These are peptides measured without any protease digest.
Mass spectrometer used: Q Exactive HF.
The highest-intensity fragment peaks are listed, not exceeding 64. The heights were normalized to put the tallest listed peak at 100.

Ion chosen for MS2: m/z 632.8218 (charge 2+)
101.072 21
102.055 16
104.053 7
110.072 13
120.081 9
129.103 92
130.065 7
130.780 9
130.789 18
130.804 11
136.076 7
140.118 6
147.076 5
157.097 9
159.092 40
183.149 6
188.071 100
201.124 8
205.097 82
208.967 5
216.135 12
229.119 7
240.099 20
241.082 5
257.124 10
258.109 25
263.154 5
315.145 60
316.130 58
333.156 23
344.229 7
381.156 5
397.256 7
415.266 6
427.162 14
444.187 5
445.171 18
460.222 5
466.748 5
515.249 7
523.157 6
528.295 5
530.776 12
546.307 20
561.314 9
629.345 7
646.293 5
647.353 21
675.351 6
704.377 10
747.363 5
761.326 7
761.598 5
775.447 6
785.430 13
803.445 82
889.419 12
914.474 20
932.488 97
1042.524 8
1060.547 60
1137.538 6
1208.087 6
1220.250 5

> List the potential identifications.
KSKAMTGVEQW
Est. probability: 0.99

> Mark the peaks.
205.097 y1 | 333.156 y2 | 216.135 b2 | 344.229 b3 | 415.266 b4 | 546.307 b5 | 647.353 b6 | 704.377 b7 | 803.445 b8 | 932.488 b9 | 466.748 b9(2+) | 1060.547 b10 | 530.776 b10(2+) | 315.145 y2-H2O | 316.130 y2-NH3 | 444.187 y3-H2O | 445.171 y3-NH3 | 397.256 b4-H2O | 528.295 b5-H2O | 629.345 b6-H2O | 785.430 b8-H2O | 914.474 b9-H2O | 775.447 a8 | 129.103 int. GV-CO | 157.097 int. GV | 201.124 int. VE-CO | 229.119 int. VE | 240.099 int. EQ-H2O | 258.109 int. EQ | 101.072 Imm-Q | 102.055 Imm-E | 104.053 Imm-M | 159.092 Imm-W

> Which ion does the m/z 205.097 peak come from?
Assignment for m/z 205.097: y1, i.e. the last residue (W), charge 1+.

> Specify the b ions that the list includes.
b2, b3, b4, b5, b6, b7, b8, b9 and b10.